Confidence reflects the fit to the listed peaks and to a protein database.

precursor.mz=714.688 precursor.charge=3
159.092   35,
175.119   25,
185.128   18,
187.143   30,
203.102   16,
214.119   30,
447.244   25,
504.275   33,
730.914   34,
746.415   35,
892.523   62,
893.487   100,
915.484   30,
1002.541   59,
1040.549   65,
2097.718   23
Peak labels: 159.092 immonium W, 175.119 y1, 214.119 b2, 447.244 y6++, 504.275 y4, 746.415 y5, 893.487 y6, 1040.549 y7
Top candidate: VNTLETEEWFFK[+114.0429]DITR (confidence 90%)
Modified residues: a diglycine remnant of ubiquitin on K12
Elemental formula: C97H144N24O31
Share of listed intensity explained: 56%
Observed mass: 2141.042 Da

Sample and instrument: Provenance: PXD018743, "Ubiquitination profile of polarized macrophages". Sampled organism(s): Mus musculus. The sample: material: macrophages; treatment: lipopolysaccharide; extract: K-ε-GG ubiquitin remnant peptide enrichment. Digestion enzyme: trypsin. How were the spectra acquired? On Q Exactive, using HCD.